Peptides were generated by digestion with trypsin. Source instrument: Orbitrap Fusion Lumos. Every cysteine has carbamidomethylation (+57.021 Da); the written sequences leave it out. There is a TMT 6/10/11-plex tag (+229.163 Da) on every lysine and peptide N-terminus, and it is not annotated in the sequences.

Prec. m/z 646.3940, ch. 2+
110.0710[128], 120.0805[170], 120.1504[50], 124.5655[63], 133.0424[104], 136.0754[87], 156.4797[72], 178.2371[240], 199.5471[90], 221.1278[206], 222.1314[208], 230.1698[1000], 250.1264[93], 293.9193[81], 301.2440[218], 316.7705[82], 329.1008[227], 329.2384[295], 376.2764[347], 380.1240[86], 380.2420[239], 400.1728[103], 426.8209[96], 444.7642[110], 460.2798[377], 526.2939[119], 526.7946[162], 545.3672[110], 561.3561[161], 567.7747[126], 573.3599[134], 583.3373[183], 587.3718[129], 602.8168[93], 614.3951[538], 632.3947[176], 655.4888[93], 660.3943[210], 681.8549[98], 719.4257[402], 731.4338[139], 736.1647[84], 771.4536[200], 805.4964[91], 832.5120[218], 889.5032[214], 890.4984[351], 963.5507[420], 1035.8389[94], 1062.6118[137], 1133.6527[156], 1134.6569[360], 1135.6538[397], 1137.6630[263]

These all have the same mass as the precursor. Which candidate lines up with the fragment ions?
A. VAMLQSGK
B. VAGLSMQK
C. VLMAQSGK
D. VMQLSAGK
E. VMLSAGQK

VMLSAGQK, labeled E. Matching b and y ions: 3 for A, 3 for B, 5 for C, 5 for D and 11 for E.

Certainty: very high
Annotation: [(230.1698, "cleaved tag"), (301.2440, "a1"), (329.2384, "b1"), (376.2764, "y1"), (460.2798, "b2"), (545.3672, "a3"), (561.3561, "y3"), (573.3599, "b3"), (632.3947, "y4"), (660.3943, "b4"), (719.4257, "y5"), (731.4338, "b5"), (832.5120, "y6"), (963.5507, "y7")]